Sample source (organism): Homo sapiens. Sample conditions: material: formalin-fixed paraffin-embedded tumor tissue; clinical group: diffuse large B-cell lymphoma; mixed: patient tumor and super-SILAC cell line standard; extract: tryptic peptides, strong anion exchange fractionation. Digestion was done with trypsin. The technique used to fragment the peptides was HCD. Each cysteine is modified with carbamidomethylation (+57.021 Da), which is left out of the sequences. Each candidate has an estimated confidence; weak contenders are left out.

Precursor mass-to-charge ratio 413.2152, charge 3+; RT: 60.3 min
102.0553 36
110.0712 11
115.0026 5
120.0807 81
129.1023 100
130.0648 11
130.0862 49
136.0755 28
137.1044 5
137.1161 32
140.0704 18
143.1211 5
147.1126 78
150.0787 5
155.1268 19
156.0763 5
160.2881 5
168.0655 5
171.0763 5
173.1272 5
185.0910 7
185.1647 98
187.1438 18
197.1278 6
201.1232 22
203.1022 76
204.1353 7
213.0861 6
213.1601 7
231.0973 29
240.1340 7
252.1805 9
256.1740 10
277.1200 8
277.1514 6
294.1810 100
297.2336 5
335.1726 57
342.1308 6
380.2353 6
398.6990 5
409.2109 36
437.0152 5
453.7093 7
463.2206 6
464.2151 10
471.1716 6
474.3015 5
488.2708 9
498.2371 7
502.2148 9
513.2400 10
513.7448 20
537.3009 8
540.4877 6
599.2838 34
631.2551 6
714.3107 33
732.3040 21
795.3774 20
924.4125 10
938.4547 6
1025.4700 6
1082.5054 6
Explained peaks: 147.11 -> y1 +K, 294.18 -> y2 +F, 409.21 -> y3 +N(+0.98), 537.30 -> y4 +K, 795.38 -> y6 +EE, 924.41 -> y7 +E, 1025.47 -> y8 +T, 513.24 -> y8++, 213.16 -> b2 +VI, 129.10 -> y1-H2O, 130.09 -> y1-NH3, 277.15 -> y2-NH3, 453.71 -> y7-H2O++, 464.22 -> b8-NH3++, 185.16 -> a2, 203.10 -> int(TE-CO), 213.09 -> int(TE-H2O), 231.10 -> int(TE), 502.21 -> int(EEKN(+0.98)), 102.06 -> imm(E), 120.08 -> imm(F)
Peptide: VITEEEKN(+0.98)FK
Assignment confidence: 99%
Not ruled out: none in contention
Mods: deamidation on N8 | Chemical formula: C55H88N12O20 | Organism: Homo sapiens | Observed mass: 1236.624 Da | Order taken from the database: V1-I2